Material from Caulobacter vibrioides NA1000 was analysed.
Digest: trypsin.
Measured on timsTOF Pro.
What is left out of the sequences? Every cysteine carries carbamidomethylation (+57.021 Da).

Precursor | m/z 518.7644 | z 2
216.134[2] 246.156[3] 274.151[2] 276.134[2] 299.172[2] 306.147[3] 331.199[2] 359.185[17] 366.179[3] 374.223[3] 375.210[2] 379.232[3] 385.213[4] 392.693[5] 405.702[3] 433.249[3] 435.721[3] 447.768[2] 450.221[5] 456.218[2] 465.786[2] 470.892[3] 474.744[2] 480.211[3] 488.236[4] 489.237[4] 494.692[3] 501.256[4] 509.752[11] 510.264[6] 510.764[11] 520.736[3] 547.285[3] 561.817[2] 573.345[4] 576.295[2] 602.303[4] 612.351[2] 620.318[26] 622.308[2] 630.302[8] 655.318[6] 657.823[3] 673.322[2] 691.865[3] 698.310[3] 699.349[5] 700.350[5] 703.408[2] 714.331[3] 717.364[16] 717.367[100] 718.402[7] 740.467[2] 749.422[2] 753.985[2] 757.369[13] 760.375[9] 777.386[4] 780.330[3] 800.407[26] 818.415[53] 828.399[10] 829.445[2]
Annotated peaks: 246.156 [y2], 359.185 [y6²⁺], 501.256 [y4-H2O], 602.303 [y5-H2O], 620.318 [y5], 717.367 [y6], 800.407 [y7-H2O], 818.415 [y7]
Candidates, best first:
- AFTPTSWAR [0.99]
Mass error: +0.5 ppm
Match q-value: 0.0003
Species: Caulobacter vibrioides
Neutral mass: 1035.514 Da
Order not fixed by the main ion series: A1-F2, T5-W7, A8-R9